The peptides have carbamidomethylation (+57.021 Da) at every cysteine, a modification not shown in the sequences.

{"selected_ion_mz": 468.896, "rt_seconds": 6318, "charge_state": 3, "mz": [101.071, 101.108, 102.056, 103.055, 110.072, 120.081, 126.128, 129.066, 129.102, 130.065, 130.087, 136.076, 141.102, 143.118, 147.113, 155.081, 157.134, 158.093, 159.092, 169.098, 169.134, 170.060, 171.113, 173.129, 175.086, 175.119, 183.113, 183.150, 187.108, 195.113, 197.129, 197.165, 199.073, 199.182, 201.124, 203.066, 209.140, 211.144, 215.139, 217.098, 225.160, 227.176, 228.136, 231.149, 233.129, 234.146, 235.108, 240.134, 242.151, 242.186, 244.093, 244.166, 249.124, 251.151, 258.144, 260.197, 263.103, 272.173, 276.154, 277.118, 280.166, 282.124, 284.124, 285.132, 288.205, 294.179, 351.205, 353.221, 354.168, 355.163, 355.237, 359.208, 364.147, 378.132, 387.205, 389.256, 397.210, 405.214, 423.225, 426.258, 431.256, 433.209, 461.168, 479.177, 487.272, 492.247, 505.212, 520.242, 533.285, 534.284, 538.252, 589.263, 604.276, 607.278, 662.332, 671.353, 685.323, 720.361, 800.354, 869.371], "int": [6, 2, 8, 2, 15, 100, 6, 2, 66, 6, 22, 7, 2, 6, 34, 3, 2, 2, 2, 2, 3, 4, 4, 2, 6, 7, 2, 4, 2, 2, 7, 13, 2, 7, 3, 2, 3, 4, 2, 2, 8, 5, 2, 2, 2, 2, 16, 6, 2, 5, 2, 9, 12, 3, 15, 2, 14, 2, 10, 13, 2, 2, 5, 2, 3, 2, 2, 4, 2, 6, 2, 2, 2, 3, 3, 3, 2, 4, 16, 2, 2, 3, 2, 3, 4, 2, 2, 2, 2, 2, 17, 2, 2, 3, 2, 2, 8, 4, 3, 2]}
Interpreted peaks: y(1) +K at 147.113, y(2) +E at 276.154, y(3) +F at 423.225, y(4) +D at 538.252, y(5) +F at 685.323, y(6) +D at 800.354, b(2) +LK at 242.186, b(3) +F at 389.256, b(6) +ESD at 720.361, y(1)-H2O at 129.102, y(1)-NH3 at 130.087, y(2)-H2O at 258.144, y(3)-H2O at 405.214, y(4)-H2O at 520.242, y(7)-H2O at 869.371, b(2)-NH3 at 225.160, DFD internal at 378.132, FESD internal at 479.177, KFES internal at 492.247, immonium K at 101.108, immonium E at 102.056, immonium F at 120.081
Best candidate: LKFESDFDFEK
Confidence: confident
Mods: none
Monoisotopic mass: 1403.6609 Da
Intensity explained: 52%
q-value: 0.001
Protein match: Protein LSM14 homolog car-1 (car-1, Q9XW17)
Taxon: Caenorhabditis elegans
Neutral mass: 1403.666 Da

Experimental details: Species listed for the study: Caenorhabditis elegans and Homo sapiens. Protein cleavage by trypsin. Instrument used: Q Exactive HF. Fragmentation used: HCD.